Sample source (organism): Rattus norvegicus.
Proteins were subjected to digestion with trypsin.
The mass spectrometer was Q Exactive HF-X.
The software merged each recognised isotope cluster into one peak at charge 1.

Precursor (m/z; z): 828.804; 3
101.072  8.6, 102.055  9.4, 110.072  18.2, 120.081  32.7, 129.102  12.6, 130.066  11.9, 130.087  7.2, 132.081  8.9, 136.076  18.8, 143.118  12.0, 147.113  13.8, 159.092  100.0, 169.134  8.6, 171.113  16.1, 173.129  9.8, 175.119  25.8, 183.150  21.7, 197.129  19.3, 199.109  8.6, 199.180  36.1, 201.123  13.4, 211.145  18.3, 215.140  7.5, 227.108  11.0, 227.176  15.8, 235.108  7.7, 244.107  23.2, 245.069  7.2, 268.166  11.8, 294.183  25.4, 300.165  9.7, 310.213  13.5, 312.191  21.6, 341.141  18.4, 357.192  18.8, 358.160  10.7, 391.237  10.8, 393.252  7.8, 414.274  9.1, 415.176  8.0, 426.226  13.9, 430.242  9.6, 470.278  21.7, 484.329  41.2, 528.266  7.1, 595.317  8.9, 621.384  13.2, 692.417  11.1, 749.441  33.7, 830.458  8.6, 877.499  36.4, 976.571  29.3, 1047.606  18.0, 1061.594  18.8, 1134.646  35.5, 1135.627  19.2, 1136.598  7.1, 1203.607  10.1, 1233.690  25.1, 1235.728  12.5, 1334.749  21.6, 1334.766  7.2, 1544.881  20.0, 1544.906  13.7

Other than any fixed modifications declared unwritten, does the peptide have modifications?
Modifications to report: none.

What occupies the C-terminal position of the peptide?
The residue is arginine (R).

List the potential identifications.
{"LLWGLEDLPLTVSAVQGAHPVLR": "very high"}

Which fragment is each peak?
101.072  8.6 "immonium Q", 102.055  9.4 "immonium E", 110.072  18.2 "immonium H", 120.081  32.7 "?", 129.102  12.6 "?", 130.066  11.9 "?", 130.087  7.2 "?", 132.081  8.9 "?", 136.076  18.8 "?", 143.118  12.0 "internal GL-CO", 147.113  13.8 "?", 159.092  100.0 "immonium W", 169.134  8.6 "internal PV-CO", 171.113  16.1 "internal GL", 173.129  9.8 "internal TV-CO", 175.119  25.8 "y1", 183.150  21.7 "internal LP-CO", 197.129  19.3 "internal PV", 199.109  8.6 "?", 199.180  36.1 "a2", 201.123  13.4 "internal TV", 211.145  18.3 "internal LP", 215.140  7.5 "internal LT", 227.108  11.0 "?", 227.176  15.8 "b2", 235.108  7.7 "?", 244.107  23.2 "internal WG", 245.069  7.2 "?", 268.166  11.8 "?", 294.183  25.4 "internal PLT-H2O", 300.165  9.7 "?", 310.213  13.5 "internal PVL", 312.191  21.6 "internal PLT", 341.141  18.4 "?", 357.192  18.8 "internal LWG", 358.160  10.7 "internal LED", 391.237  10.8 "?", 393.252  7.8 "?", 414.274  9.1 "?", 415.176  8.0 "?", 426.226  13.9 "?", 430.242  9.6 "?", 470.278  21.7 "b4", 484.329  41.2 "y4", 528.266  7.1 "?", 595.317  8.9 "?", 621.384  13.2 "y5", 692.417  11.1 "y6", 749.441  33.7 "y7", 830.458  8.6 "?", 877.499  36.4 "y8", 976.571  29.3 "y9", 1047.606  18.0 "y10", 1061.594  18.8 "?", 1134.646  35.5 "y11", 1135.627  19.2 "?", 1136.598  7.1 "?", 1203.607  10.1 "?", 1233.690  25.1 "y12", 1235.728  12.5 "?", 1334.749  21.6 "y13", 1334.766  7.2 "?", 1544.881  20.0 "y15", 1544.906  13.7 "?"

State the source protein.
Nucleolar protein 6 (Nol6, A0A0G2QC27), residues 672 to 694; the same sequence is also encoded elsewhere (other genes: 1).